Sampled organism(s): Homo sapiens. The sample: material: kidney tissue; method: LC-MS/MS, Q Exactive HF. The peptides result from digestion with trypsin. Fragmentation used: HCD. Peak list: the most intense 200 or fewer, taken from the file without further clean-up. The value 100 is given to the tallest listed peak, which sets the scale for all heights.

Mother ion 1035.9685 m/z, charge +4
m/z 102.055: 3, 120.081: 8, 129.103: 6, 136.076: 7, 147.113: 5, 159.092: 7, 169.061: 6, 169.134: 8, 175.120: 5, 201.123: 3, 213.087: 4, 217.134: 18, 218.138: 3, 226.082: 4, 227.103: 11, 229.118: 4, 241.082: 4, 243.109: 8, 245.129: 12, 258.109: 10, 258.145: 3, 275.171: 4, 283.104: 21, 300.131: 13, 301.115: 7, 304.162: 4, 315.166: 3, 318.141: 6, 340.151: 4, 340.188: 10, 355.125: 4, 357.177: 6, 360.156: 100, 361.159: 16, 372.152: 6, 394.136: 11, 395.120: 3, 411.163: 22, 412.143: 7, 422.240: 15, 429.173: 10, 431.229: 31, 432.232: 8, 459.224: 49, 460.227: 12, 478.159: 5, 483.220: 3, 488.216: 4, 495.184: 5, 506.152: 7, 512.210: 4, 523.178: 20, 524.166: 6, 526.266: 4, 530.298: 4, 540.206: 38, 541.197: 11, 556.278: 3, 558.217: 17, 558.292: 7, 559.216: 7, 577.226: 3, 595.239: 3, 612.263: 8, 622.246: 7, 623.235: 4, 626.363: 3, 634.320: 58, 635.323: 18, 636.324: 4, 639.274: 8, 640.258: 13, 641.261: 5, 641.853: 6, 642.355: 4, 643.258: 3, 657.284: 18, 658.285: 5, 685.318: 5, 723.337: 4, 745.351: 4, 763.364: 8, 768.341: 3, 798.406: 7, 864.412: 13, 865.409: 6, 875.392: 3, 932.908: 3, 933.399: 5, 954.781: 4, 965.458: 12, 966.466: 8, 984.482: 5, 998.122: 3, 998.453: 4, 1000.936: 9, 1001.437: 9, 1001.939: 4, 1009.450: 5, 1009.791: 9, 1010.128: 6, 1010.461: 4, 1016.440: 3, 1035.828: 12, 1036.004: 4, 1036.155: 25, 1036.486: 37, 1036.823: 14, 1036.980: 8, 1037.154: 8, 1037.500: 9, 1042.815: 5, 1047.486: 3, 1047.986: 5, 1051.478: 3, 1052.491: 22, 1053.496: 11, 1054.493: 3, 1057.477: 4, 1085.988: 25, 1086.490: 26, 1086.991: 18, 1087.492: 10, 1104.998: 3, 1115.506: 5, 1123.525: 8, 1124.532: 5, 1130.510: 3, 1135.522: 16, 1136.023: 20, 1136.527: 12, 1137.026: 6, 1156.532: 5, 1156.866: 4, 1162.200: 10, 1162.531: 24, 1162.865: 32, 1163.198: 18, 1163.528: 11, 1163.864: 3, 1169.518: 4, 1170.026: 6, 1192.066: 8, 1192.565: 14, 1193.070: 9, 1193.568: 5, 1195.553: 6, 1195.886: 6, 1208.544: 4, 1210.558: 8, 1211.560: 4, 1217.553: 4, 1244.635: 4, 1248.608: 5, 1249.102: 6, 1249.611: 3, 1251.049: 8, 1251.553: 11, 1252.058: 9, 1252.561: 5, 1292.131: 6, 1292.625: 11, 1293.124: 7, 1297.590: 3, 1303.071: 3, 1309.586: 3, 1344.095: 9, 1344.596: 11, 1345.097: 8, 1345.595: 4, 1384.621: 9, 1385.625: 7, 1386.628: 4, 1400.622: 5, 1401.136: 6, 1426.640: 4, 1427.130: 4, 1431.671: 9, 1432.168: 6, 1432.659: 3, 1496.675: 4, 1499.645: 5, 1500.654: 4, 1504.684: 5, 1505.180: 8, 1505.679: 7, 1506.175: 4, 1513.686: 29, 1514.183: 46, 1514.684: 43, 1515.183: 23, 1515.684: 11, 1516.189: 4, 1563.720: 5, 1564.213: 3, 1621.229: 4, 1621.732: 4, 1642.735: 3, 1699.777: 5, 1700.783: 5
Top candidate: EGNQEVPFDVPELWYEDEKHSLN[+0.9840]SSSASTTEPDFQK
How sure: secure, 99%
Mods: deamidation on N23
Chemical formula: C181H262N44O68
Calculated mass: 4139.8396 Da
Mass error: +1.3 ppm
Cleavages seen: 26 of 35
Source protein: Leucine-rich PPR motif-containing protein, mitochondrial (LRPPRC, P42704)
Position in protein: 1002-1037
Order not fixed by the main ion series: E1-N3, P7-D9, P11-E12, E18-H20, S21-L22, P32-D33
Annotated peaks: 147.113: y1, 275.171: y2, 422.240: y3, 634.320: y5, 763.364: y6, 864.412: y7, 965.458: y8, 1052.491: y9, 1123.525: y10, 1210.558: y11, 1297.590: y12, 1384.621: y13, 1499.645: y14, 1699.777: y16, 1047.486: y19^2+, 1104.998: y20^2+, 1169.518: y21^2+, 1251.049: y22^2+, 1344.095: y23^2+, 1400.622: y24^2+, 1513.686: y26^2+, 1009.450: y26^3+, 1162.200: y30^3+, 301.115: b3, 429.173: b4, 558.217: b5, 657.284: b6, 1016.440: b9, 1115.506: b10, 129.103: y1-H2O, 258.145: y2-NH3, 745.351: y6-H2O, 1192.565: y11-H2O, 1504.684: y26-H2O^2+, 169.061: b2-H2O, 283.104: b3-H2O, 411.163: b4-H2O, 412.143: b4-NH3, 540.206: b5-H2O, 541.197: b5-NH3, 639.274: b6-H2O, 640.258: b6-NH3, 102.055: a1, 201.123: int(SL), 213.087: int(PD), 217.134: int(PF-CO), 227.103: int(PE), 229.118: int(EV), 243.109: int(NQ), 245.129: int(PF), 258.109: int(QE), 300.131: int(GNQ), 340.188: int(PEL), 357.177: int(QEV), 360.156: int(PFD), 372.152: int(NQE), 459.224: int(VPFD), 488.216: int(PDFQ), 526.266: int(PELW), 556.278: int(PFDVP), 685.318: int(PFDVPE), 120.081: imm. F, 136.076: imm. Y, 159.092: imm. W, 218.138: int(PF-CO) isotope, 361.159: int(PFD) isotope, 460.227: int(VPFD) isotope, 559.216: b5 isotope, 635.323: y5 isotope, 636.324: y5 2nd isotope, 641.261: b6-NH3 isotope, 658.285: b6 isotope, 865.409: y7 isotope, 966.466: y8 isotope, 1009.791: y26^3+ isotope, 1010.128: y26^3+ 2nd isotope, 1010.461: y26^3+ 3rd isotope, 1047.986: y19^2+ isotope, 1053.496: y9 isotope, 1054.493: y9 2nd isotope, 1124.532: y10 isotope, 1162.531: y30^3+ isotope, 1162.865: y30^3+ 2nd isotope, 1163.198: y30^3+ 3rd isotope, 1170.026: y21^2+ isotope, 1193.568: y11-H2O isotope, 1211.560: y11 isotope, 1251.553: y22^2+ isotope, 1252.058: y22^2+ 2nd isotope, 1252.561: y22^2+ 3rd isotope, 1344.596: y23^2+ isotope, 1345.097: y23^2+ 2nd isotope, 1345.595: y23^2+ 3rd isotope, 1385.625: y13 isotope, 1386.628: y13 2nd isotope, 1500.654: y14 isotope, 1505.180: y26-H2O^2+ isotope, 1505.679: y26-H2O^2+ 2nd isotope, 1506.175: y26-H2O^2+ 3rd isotope, 1514.183: y26^2+ isotope, 1514.684: y26^2+ 2nd isotope, 1515.183: y26^2+ 3rd isotope, 1700.783: y16 isotope